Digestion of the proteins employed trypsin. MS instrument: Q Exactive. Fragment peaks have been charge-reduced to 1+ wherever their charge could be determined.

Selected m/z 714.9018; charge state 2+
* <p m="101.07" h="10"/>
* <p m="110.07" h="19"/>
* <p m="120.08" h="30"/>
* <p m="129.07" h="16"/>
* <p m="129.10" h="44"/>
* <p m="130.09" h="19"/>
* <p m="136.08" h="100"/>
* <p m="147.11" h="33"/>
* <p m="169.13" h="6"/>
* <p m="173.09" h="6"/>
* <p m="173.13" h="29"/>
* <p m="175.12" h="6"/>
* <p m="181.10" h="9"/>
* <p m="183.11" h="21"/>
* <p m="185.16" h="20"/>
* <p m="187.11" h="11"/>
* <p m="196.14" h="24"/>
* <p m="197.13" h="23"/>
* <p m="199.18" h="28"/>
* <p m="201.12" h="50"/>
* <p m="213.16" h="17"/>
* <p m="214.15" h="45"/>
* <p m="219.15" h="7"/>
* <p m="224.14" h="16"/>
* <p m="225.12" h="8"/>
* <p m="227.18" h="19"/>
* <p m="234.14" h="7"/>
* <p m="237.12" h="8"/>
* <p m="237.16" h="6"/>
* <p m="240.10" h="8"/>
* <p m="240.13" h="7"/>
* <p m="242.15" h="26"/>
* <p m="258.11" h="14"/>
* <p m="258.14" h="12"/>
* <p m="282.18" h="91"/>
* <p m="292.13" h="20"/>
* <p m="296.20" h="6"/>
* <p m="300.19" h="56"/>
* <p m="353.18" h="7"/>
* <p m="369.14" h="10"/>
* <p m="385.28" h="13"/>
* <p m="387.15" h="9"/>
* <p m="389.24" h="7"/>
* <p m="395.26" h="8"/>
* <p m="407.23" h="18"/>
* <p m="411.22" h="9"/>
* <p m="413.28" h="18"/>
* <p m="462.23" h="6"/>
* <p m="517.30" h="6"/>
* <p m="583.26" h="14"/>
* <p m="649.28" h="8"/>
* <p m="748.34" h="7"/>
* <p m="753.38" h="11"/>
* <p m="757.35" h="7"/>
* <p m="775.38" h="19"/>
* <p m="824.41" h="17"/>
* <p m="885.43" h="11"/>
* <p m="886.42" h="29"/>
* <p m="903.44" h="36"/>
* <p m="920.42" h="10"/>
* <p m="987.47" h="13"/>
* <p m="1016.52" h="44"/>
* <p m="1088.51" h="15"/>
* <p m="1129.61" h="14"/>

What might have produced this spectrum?
ISVLIQEEQLEK, probability 0.99

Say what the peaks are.
147.11 (y1), 389.24 (y3), 517.30 (y4), 775.38 (y6), 903.44 (y7), 1016.52 (y8), 1129.61 (y9), 201.12 (b2), 300.19 (b3), 413.28 (b4), 129.10 (y1-H2O), 130.09 (y1-NH3), 258.14 (y2-H2O), 885.43 (y7-H2O), 886.42 (y7-NH3), 183.11 (b2-H2O), 282.18 (b3-H2O), 395.26 (b4-H2O), 173.13 (a2), 385.28 (a4), 185.16 (internal VL-CO), 187.11 (internal SV), 199.18 (internal LI-CO), 213.16 (internal VL), 214.15 (internal IQ-CO), 227.18 (internal LI), 240.10 (internal QE-H2O), 242.15 (internal IQ), 258.11 (internal QE), 369.14 (internal QEE-H2O), 387.15 (internal QEE), 101.07 (immonium Q)

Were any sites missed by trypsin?
Missed cleavages: none.

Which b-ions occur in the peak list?
b2, b3 and b4.

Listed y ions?
y1, y3, y4, y6, y7, y8 and y9.

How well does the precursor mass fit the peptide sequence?
m/z (calc) = 714.9009; error = +1.3 ppm.